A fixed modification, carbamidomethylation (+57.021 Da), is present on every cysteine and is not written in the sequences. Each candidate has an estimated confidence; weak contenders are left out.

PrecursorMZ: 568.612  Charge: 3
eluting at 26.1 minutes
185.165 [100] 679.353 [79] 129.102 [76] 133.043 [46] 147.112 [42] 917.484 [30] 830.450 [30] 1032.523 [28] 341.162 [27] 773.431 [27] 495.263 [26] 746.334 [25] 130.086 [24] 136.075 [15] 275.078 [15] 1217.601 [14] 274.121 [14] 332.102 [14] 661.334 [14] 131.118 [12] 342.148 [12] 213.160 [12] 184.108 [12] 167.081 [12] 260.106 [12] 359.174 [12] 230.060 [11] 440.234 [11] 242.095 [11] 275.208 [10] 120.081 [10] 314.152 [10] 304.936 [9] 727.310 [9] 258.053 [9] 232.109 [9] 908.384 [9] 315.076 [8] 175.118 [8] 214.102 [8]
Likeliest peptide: VLCNGQDSGPCQLKK (prob. 0.99)
PTMs: only the fixed ones; Calculated mass: 1702.8131 Da; Intensity explained: 55%; Backbone bonds with an ion: 8 of 14; From protein: MD-2-related lipid-recognition domain-containing protein (DPMN_088796, A0A9D4QY75); Organism: Dreissena polymorpha; Order taken from the database: V1-L2, C3-N4, G5-Q6, P10-L13
Peaks accounted for:
* 129.102 = y1-H2O
* 130.086 = y1-NH3
* 133.043 = C(cam) immonium
* 147.112 = y1
* 185.165 = a2
* 213.160 = b2
* 275.208 = y2
* 332.102 = int(CNG)
* 746.334 = y13++
* 773.431 = y6
* 830.450 = y7
* 917.484 = y8
* 1032.523 = y9
* 1217.601 = y11

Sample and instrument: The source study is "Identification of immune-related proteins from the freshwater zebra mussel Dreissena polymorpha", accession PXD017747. Derived from Dreissena polymorpha. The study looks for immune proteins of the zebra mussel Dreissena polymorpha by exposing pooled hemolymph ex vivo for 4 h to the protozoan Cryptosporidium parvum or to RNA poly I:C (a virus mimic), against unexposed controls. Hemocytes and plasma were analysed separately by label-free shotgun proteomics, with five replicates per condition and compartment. Proteins were subjected to digestion with trypsin. Data acquired on Q Exactive HF.